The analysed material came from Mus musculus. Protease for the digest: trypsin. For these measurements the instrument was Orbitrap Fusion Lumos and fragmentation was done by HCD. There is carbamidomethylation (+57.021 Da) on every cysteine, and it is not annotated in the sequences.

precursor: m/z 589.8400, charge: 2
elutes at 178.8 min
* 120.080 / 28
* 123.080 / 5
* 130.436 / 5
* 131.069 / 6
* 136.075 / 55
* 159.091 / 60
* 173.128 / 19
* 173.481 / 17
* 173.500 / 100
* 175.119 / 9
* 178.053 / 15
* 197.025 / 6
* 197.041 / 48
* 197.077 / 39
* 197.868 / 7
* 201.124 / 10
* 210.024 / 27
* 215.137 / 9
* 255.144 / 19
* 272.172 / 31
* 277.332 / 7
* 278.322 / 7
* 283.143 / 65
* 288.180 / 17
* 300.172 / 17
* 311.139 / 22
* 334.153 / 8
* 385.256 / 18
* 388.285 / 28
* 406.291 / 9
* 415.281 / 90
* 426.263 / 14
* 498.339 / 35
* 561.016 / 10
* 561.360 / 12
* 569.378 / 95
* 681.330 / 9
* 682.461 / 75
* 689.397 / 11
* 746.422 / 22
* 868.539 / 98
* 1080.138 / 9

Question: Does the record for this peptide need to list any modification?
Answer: Modifications to report: none.

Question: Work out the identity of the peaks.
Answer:
- y1 +R, 175.119
- y2 +P, 272.172
- y3 +L, 385.256
- y4 +L, 498.339
- y5 +A, 569.378
- y6 +L, 682.461
- y7 +W, 868.539
- b2 +YF, 311.139
- y2-NH3, 255.144
- y7-NH3++, 426.263
- a2, 283.143
- internal WL, 300.172
- internal FW, 334.153
- immonium F, 120.080
- immonium Y, 136.075
- immonium W, 159.091

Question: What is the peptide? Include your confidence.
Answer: YFWLALLPR, probability 0.99

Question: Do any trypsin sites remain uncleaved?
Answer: Missed cleavages: none.

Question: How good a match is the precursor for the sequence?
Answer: theoretical_mz=589.8397; error=+0.5 ppm.